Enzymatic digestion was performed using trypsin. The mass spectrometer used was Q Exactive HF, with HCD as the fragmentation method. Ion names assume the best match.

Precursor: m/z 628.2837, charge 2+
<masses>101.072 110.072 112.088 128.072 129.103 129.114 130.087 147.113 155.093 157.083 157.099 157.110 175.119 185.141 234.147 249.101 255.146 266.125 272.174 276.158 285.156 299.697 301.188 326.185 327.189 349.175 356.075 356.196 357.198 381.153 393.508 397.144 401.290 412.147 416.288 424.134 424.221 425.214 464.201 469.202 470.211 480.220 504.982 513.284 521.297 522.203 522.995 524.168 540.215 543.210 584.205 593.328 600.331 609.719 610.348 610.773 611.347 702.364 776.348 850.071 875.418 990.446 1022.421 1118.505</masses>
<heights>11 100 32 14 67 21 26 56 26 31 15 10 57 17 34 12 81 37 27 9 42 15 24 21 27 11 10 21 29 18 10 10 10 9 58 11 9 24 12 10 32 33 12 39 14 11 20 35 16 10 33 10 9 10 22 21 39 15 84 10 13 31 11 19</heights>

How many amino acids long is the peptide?
11 residues long.

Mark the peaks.
immonium H 110.072, y7+ 776.348, y1-H2O+ 129.103, y1+ 147.113, b2+ 266.125, y2+ 234.147, b4+ 480.220, y9+ 990.446, y1-NH3+ 130.087, y10+ 1118.505, b3+ 381.153, y8+ 875.418, y4+ 464.201, b2-NH3+ 249.101, y3+ 349.175, b9+ 1022.421, immonium Q 101.072, internal PSQDD 543.210

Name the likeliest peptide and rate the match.
HQDVPSQDDSK (99%)